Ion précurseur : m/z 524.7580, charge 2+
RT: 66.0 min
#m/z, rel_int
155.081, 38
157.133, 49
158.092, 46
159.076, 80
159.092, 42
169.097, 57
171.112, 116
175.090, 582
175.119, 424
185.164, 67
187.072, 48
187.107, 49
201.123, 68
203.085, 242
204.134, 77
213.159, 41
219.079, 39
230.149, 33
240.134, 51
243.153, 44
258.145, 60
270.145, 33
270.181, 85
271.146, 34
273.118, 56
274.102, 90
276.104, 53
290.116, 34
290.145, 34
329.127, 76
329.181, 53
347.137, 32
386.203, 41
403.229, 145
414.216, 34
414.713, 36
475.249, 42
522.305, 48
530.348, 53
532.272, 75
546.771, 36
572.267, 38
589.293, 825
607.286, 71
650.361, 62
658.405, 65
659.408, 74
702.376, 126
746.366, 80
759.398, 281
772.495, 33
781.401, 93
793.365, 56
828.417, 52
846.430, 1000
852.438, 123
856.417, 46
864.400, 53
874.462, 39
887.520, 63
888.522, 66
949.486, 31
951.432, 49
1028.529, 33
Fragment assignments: 175.119 (y1), 290.145 (y2), 403.229 (y3), 532.272 (y4), 589.293 (y5), 702.376 (y6), 759.398 (y7), 846.430 (y8), 203.085 (b2), 290.116 (b3), 347.137 (b4), 158.092 (y1-NH3), 273.118 (y2-NH3), 386.203 (y3-NH3), 572.267 (y5-NH3), 828.417 (y8-H2O), 414.713 (y8-H2O^2+), 329.127 (b4-H2O), 175.090 (a2), 159.076 (internal-GE-CO), 171.112 (internal-GI), 187.072 (internal-GE), 219.079 (internal-MS), 240.134 (internal-SGI-H2O), 258.145 (internal-SGI)
Candidates:
  AMSGIGELDR (0.99)
Precursor mass error: -0.4 ppm; Bonds covered: 8 of 9; Species: Ruegeria pomeroyi; Measured neutral mass: 1047.501 Da

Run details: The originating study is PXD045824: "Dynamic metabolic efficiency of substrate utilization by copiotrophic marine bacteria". The study's record names Alteromonas macleodii and Ruegeria pomeroyi DSS-3. Sample details: strain: DSS-3; material: cells; medium: acetate. Cleaved with trypsin. The instrument was Orbitrap Fusion.